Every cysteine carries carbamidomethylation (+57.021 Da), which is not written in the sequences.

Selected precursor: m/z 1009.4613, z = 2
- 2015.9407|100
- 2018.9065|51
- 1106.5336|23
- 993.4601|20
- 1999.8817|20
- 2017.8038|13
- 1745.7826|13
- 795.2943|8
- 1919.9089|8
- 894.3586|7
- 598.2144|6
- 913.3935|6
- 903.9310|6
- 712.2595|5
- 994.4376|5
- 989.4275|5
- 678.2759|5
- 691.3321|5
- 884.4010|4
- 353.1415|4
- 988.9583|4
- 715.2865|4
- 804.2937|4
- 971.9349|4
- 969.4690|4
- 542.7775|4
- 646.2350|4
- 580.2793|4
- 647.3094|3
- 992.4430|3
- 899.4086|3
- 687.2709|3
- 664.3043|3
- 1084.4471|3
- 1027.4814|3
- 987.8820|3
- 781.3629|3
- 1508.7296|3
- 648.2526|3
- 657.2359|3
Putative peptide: SFM(+15.99)ESGGTVLSTNWSDVGK 90%
Modifications: oxidation on M3
Calculated mass: 2016.9099 Da
Matched intensity: 19%
Cleavages seen: 5 of 18
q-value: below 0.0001
From protein: Protein SGT1 homolog (SUGT1, Q2KIK0)
Taxon: Bos taurus
Residues the ladder does not order: S1-S5, T8-V9, S11-N13, W14-K19
Annotated peaks:
- 2015.9407|100 "?"
- 2018.9065|51 "?"
- 1106.5336|23 "y10"
- 993.4601|20 "y9"
- 1999.8817|20 "?"
- 2017.8038|13 "?"
- 1745.7826|13 "?"
- 795.2943|8 "b8-H2O"
- 1919.9089|8 "?"
- 894.3586|7 "b9-H2O"
- 598.2144|6 "b5"
- 913.3935|6 "?"
- 903.9310|6 "?"
- 712.2595|5 "b7"
- 994.4376|5 "?"
- 989.4275|5 "?"
- 678.2759|5 "?"
- 691.3321|5 "y6"
- 884.4010|4 "?"
- 353.1415|4 "?"
- 988.9583|4 "?"
- 715.2865|4 "?"
- 804.2937|4 "?"
- 971.9349|4 "?"
- 969.4690|4 "?"
- 542.7775|4 "?"
- 646.2350|4 "?"
- 580.2793|4 "?"
- 647.3094|3 "?"
- 992.4430|3 "?"
- 899.4086|3 "?"
- 687.2709|3 "?"
- 664.3043|3 "?"
- 1084.4471|3 "?"
- 1027.4814|3 "?"
- 987.8820|3 "?"
- 781.3629|3 "?"
- 1508.7296|3 "?"
- 648.2526|3 "?"
- 657.2359|3 "?"

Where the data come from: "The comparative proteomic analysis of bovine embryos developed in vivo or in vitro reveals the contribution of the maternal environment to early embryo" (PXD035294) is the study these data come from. Taxon: Bos taurus. Experimental condition: material: pool of 4 embryos; time: 4-6 cell stage. The digest was prepared with trypsin. The measurements were made on timsTOF.